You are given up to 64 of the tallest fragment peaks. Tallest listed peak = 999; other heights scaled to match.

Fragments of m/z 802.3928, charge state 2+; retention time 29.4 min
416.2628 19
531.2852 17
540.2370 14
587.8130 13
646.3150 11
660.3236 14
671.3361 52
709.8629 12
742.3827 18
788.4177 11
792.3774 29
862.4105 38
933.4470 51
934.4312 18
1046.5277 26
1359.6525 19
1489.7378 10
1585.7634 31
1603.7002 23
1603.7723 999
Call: GGAEDKIAAMEDAGIR (very high, 99%)
PTMs: none
Calculated mass: 1602.7672 Da
Bonds covered: 9 of 15
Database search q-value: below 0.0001
Order not fixed by the main ion series: E4-D5, A9-M10, A13-R16
Fragment assignments:
- y4, 416.26
- y5, 531.29
- b6-H2O, 540.24
- y11²⁺, 587.81
- y6, 660.32
- b7, 671.34
- y13²⁺, 709.86
- b8, 742.38
- y8, 862.41
- y9, 933.45
- y10, 1046.53
- y14, 1489.74
- p, 1603.77

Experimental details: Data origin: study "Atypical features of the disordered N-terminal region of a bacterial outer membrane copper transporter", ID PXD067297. Sample from Caulobacter vibrioides NA1000. Sample conditions: strain: NA1000; medium: PYE. enzyme=trypsin. The measurements were made on timsTOF Pro.